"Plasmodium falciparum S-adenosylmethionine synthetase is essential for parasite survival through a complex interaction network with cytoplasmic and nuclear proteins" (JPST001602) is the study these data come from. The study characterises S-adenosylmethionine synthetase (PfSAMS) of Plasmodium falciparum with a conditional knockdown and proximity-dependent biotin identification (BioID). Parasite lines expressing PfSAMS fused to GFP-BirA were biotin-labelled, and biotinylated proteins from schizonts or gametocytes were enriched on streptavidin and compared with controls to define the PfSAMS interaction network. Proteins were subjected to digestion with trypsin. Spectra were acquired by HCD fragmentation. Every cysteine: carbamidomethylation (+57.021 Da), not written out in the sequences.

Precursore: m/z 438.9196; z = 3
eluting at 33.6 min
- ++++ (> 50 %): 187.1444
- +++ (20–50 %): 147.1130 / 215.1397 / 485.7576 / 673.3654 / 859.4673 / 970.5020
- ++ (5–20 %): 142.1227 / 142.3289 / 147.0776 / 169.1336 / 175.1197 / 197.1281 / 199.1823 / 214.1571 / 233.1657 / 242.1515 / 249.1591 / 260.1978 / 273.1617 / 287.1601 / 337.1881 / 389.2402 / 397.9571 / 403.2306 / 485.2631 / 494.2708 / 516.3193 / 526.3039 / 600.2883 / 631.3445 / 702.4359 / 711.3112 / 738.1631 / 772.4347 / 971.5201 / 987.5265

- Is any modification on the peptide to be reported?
  No modification to report.

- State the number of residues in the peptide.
  11 amino acid residues.

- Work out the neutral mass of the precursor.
  The expression (m/z − 1.00728) × 3 evaluates to 1313.737 Da.

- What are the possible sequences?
  1) LTIQSVFHELK [99%]

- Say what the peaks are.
  y(1) 147.1130, a(2) 187.1444, b(2)-H2O 197.1281, IQ-CO internal 214.1571, b(2) 215.1397, IQ internal 242.1515, y(2) 260.1978, y(5)++ 337.1881, y(3) 389.2402, y(8)-H2O++ 485.2631, y(8)-NH3++ 485.7576, y(8)++ 494.2708, y(4) 526.3039, y(5) 673.3654, y(6) 772.4347, y(7) 859.4673, y(8)-NH3 970.5020, y(8) 987.5265

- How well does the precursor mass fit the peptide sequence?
  By calculation the m/z is 438.9187, which means an error of +2.0 ppm.

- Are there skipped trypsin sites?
  None were missed.

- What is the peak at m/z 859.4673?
  The signal at m/z 859.4673 is annotated y(7): the last 7 residues (SVFHELK), charge 1+.